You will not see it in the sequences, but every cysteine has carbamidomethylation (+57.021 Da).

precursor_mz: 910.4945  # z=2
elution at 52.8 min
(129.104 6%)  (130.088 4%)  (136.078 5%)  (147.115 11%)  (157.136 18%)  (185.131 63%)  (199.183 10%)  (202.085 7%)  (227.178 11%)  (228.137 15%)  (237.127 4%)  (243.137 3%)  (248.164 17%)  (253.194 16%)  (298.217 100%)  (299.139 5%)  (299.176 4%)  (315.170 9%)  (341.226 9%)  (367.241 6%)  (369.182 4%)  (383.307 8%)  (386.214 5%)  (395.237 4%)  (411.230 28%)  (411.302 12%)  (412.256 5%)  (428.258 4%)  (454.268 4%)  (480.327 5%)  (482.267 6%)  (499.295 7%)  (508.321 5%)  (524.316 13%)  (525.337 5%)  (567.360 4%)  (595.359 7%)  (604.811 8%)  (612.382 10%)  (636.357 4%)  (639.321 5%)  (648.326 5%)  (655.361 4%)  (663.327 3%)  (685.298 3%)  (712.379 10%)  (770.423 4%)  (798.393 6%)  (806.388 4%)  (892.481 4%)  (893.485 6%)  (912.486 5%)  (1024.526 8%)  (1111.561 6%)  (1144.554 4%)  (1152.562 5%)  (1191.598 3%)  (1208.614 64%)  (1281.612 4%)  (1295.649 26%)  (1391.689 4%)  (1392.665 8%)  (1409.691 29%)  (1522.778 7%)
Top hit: ALLLNSPSNPTGMIYTK (99%)
PTMs: none
Molecular formula: C81H134N20O25S
Calculated mass: 1818.9550 Da
Precursor mass error: +10.7 ppm
Source protein: Aminotransferase (RAK27_17660, A0AAW9K716)
Location: 168-184
Organism: Carnobacterium maltaromaticum
Measured neutral mass: 1818.974 Da
Stretches of unproven order: A1-L2, N9-T11
Assignments: 129.104 (y1-H2O); 130.088 (y1-NH3); 136.078 (immonium Y); 147.115 (y1); 157.136 (a2); 185.131 (b2); 199.183 (int. LL-CO); 202.085 (int. NS); 227.178 (int. LL); 228.137 (int. LN); 248.164 (y2); 298.217 (b3); 299.139 (int. NSP); 315.170 (int. LNS); 383.307 (a4); 411.230 (y3); 411.302 (b4); 428.258 (int. LLNS); 508.321 (b5-NH3); 524.316 (y4); 595.359 (b6-NH3); 604.811 (y11²⁺); 612.382 (b6); 639.321 (y12-H2O²⁺); 648.326 (y12²⁺); 655.361 (y5); 663.327 (int. PTGMIY); 712.379 (y6); 893.485 (b9-NH3); 1024.526 (y9); 1111.561 (y10); 1191.598 (y11-NH3); 1208.614 (y11); 1295.649 (y12); 1391.689 (y13-H2O); 1392.665 (y13-NH3); 1409.691 (y13); 1522.778 (y14)

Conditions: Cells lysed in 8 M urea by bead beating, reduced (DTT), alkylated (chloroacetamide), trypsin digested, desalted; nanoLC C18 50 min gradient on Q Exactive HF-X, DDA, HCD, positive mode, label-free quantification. Recorded for this sample: material: bacterial cells; medium: meat simulation medium; time: exponential growth phase. The proteins had been digested by trypsin. Mass spectrometer: Q Exactive HF-X. Fragmentation method: HCD.